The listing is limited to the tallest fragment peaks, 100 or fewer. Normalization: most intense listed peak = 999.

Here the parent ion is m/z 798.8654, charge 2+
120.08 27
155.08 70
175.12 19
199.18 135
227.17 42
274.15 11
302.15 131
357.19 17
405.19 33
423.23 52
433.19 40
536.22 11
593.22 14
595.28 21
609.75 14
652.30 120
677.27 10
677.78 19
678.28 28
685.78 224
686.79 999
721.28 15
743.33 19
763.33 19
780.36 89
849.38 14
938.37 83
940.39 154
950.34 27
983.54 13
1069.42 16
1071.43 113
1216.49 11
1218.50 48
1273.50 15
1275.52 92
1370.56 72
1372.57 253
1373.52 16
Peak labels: no assignments
Candidates: no reliable match

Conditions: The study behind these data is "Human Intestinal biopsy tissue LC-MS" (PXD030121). Organism: Homo sapiens. Sample details: material: colon biopsy tissue; clinical group: severe ulcerative colitis; treatment: none (no infliximab history). Proteolytic enzyme: trypsin. Acquisition details: instrument Orbitrap Exploris 480, fragmentation HCD.